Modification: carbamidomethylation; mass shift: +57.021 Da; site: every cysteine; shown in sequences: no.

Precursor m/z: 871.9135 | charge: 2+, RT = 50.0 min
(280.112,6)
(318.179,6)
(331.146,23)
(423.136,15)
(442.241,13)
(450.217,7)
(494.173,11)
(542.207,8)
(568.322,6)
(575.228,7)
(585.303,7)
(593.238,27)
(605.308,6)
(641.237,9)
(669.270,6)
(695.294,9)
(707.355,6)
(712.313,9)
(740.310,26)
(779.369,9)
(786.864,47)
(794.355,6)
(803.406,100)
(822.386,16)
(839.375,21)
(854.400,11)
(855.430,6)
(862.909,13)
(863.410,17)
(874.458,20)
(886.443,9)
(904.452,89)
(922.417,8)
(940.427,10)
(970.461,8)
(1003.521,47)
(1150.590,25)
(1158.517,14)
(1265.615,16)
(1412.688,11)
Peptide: VACFDFVTPTYHGTK, probability 99%
Modifications: only the fixed ones; Calculated monoisotopic mass: 1741.8134 Da; Error: -0.5 ppm; Backbone bonds with an ion: 10 of 14; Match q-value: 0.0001; Measured neutral mass: 1741.812 Da
What each peak is:
* 803.406 = y7
* 904.452 = y8
* 786.864 = y13(2+)
* 1003.521 = y9
* 593.238 = b5
* 740.310 = b6
* 1150.590 = y10
* 331.146 = b3
* 839.375 = b7
* 863.410 = p-NH3(2+)
* 822.386 = y14(2+)
* 1265.615 = y11
* 423.136 = CFD internal
* 442.241 = y4
* 862.909 = p-H2O(2+)
* 494.173 = ACFD internal
* 1412.688 = y12
* 940.427 = b8
* 886.443 = y8-H2O
* 712.313 = a6
* 922.417 = b8-H2O
* 575.228 = b5-H2O
* 605.308 = y5

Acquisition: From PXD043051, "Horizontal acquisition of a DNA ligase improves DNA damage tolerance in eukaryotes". In terms of species, the sample is from Adineta vaga. Experimental condition: material: whole animal soluble protein extract. Digestion of the proteins employed trypsin. Instrument of acquisition: timsTOF Pro.